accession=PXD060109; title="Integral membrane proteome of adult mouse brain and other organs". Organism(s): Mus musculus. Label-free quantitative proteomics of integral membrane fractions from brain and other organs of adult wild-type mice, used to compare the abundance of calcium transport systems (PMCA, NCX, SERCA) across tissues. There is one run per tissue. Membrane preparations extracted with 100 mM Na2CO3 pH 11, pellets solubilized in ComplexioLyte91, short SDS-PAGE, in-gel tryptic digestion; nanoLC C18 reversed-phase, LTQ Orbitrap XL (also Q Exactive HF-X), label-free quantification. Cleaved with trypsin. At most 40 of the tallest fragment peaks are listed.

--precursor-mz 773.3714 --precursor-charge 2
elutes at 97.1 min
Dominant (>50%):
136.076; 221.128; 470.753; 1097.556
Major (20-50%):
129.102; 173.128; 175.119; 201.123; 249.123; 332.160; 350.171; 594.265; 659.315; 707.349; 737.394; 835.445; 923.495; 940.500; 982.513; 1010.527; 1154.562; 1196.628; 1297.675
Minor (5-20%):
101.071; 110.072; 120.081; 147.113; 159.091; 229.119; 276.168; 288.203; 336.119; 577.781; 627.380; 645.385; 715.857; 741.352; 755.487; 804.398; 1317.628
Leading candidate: DLYGDFKITTC(cam)GR (0.99)
Mods: carbamidomethylation on C11; Formula: C67H104N18O22S; Calculated monoisotopic mass: 1544.7293 Da; Error: -0.7 ppm; Share of listed intensity explained: 38%; Cleavages seen: 8 of 12; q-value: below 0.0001; Source protein: Neuronal membrane glycoprotein M6-a (Gpm6a, P35802); Measured neutral mass: 1544.728 Da
Fragment annotation: 175.119 is y1 +R; 594.265 is y5; 707.349 is y6 +I; 835.445 is y7 +K; 982.513 is y8 +F; 1317.628 is y11 +YGD; 659.315 is y11++; 715.857 is y12++ +L; 229.119 is b2 +DL; 1154.562 is b10; 201.123 is a2; 276.168 is int FK; 336.119 is int YGD; 120.081 is immonium F; 136.076 is immonium Y